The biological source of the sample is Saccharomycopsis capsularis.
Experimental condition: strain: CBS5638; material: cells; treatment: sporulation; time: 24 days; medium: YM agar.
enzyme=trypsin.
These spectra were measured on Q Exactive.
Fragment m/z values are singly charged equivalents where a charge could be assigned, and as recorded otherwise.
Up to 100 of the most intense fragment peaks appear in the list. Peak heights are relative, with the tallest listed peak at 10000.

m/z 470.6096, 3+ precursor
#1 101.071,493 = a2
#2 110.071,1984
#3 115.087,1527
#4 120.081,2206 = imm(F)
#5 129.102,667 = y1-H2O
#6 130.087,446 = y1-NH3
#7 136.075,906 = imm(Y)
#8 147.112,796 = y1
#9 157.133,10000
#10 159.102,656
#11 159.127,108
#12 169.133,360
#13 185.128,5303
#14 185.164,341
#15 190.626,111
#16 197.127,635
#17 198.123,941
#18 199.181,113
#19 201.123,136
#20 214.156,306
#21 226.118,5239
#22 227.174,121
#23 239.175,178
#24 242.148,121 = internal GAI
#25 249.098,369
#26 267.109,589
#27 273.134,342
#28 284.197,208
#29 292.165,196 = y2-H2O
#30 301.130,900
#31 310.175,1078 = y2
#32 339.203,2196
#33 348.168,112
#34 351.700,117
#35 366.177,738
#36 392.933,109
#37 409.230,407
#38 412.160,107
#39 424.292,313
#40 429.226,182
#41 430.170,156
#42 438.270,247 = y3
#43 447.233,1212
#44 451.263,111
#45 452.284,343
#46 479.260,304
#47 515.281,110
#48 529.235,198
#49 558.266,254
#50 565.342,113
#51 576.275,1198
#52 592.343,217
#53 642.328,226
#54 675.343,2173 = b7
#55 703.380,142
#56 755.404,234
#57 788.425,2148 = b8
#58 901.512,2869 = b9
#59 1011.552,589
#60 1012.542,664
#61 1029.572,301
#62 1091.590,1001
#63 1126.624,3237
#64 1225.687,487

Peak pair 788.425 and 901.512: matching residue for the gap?
The gap comes to 113.087. The residue that fits is leucine or isoleucine (L/I), residue mass 113.084.

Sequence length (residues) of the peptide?
13 residues.

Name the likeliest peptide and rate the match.
AGAIFQSLLAKYK, high, 95%

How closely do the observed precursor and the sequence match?
Compared with the calculated m/z (470.6099), the error amounts to -0.6 ppm.

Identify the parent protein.
PRA1 family protein (DASC09_043560, A0AAV5QQM4, Saccharomycopsis crataegensis), residues 107 to 119.